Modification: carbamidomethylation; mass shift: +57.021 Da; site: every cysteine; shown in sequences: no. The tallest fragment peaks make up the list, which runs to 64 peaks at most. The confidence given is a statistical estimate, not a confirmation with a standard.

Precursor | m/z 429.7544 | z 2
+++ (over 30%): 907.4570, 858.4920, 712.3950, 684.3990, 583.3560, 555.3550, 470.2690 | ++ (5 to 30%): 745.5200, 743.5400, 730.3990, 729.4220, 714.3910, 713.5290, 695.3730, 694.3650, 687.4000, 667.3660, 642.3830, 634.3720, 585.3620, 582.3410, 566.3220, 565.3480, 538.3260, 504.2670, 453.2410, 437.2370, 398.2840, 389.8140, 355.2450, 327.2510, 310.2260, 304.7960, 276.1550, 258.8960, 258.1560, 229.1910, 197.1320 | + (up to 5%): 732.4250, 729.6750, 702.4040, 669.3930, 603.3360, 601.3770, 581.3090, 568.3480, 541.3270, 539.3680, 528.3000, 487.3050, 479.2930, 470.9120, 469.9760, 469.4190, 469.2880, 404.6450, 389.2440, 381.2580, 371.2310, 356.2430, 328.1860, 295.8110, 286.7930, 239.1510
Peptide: RVVDLEK
Reliability: 99%
Modifications: none
Monoisotopic mass: 857.4971 Da
Precursor mass error: -3.3 ppm
Explained intensity: 54%
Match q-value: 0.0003
Stretches of unproven order: none
Matched peaks: 276.16 = y(2), 389.24 = y(3), 504.27 = y(4), 603.34 = y(5), 702.40 = y(6), 355.25 = b(3), 470.27 = b(4), 583.36 = b(5), 712.40 = b(6), 371.23 = y(3)-H2O, 684.40 = y(6)-H2O, 239.15 = b(2)-NH3, 453.24 = b(4)-NH3, 565.35 = b(5)-H2O, 695.37 = b(6)-NH3, 327.25 = a(3), 328.19 = int. VDL

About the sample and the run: The proteins underwent trypsin digestion. Mass spectrometer used: timsTOF Pro.